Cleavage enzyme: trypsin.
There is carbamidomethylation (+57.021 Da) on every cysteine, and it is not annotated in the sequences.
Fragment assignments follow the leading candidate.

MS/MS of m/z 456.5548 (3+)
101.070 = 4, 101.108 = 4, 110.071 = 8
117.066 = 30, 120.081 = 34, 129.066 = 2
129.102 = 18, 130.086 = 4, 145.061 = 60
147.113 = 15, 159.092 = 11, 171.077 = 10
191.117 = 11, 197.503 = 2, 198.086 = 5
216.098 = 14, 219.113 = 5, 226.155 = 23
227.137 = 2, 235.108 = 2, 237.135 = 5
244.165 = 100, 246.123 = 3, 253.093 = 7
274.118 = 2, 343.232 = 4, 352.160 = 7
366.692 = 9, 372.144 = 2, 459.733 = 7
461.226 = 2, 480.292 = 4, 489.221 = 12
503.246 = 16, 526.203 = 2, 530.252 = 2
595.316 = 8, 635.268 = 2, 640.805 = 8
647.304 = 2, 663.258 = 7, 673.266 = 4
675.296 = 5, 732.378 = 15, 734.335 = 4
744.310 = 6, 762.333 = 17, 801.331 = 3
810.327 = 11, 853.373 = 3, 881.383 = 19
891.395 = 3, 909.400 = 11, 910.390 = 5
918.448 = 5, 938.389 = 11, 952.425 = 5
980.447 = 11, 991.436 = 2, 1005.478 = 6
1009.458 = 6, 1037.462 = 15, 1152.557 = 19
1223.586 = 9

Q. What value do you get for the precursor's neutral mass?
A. 1366.643 Da = 3 × (m/z − 1.00728).

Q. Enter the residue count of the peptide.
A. A total of 12 residues.

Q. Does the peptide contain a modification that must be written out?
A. Modifications to report: none.

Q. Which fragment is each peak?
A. 101.070 internal GA-CO; 101.108 Imm-K; 110.071 Imm-H; 117.066 a2; 120.081 Imm-F; 129.066 internal GA; 129.102 y1-H2O; 130.086 y1-NH3; 145.061 b2; 147.113 y1; 159.092 Imm-W; 191.117 internal AF-CO; 198.086 b3-H2O; 216.098 b3; 219.113 internal AF; 226.155 y2-H2O; 227.137 y2-NH3; 235.108 internal FS; 237.135 internal HV; 244.165 y2; 246.123 internal SW-CO; 253.093 internal HD; 274.118 internal SW; 343.232 y3; 352.160 internal DHV; 366.692 y6^2; 459.733 y7^2; 480.292 y4; 489.221 internal HDHV; 503.246 y8^2; 526.203 internal SWHD; 595.316 y5; 640.805 y11^2; 732.378 y6; 918.448 y7; 1005.478 y8; 1152.557 y9; 1223.586 y10

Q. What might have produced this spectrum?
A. SGAFSWHDHVPK (confidence 0.99)